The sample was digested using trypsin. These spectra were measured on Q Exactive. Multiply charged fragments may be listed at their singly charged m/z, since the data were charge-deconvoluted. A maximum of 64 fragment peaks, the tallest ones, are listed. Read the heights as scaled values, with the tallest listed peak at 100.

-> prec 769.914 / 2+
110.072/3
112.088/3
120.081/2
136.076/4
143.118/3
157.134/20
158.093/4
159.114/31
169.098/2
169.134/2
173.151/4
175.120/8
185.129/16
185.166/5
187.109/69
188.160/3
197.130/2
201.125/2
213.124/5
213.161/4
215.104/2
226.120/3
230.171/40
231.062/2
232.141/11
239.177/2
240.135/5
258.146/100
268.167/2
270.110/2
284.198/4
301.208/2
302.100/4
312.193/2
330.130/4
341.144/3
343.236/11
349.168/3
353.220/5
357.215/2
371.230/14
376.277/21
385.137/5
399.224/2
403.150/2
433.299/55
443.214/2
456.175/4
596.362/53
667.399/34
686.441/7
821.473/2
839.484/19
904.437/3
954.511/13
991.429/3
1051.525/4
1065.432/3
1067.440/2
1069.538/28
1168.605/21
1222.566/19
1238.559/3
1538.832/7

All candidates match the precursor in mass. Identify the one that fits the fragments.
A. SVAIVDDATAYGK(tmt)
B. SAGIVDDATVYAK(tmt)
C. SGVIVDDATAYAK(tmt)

Answer: A
The b and y ion matches total 11 for A, 1 for B and 2 for C.

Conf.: very strong, 99%
What each peak is:
  136.076 immonium Y
  157.134 int AI-CO
  159.114 a2
  169.098 b2-H2O
  185.129 int AI
  185.166 int IV-CO
  187.109 b2
  213.161 int IV
  215.104 int VD
  230.171 tag ion
  231.062 int DD
  240.135 b3-H2O
  258.146 b3
  284.198 int VAI
  302.100 int DDA
  330.130 int VDD
  343.236 a4
  353.220 b4-H2O
  371.230 b4
  376.277 y1
  399.224 int AIVD
  403.150 int DDAT
  433.299 y2
  443.214 int IVDD
  596.362 y3
  667.399 y4
  821.473 y6-H2O
  839.484 y6
  954.511 y7
  1051.525 y8-H2O
  1069.538 y8
  1168.605 y9
  1538.832 precursor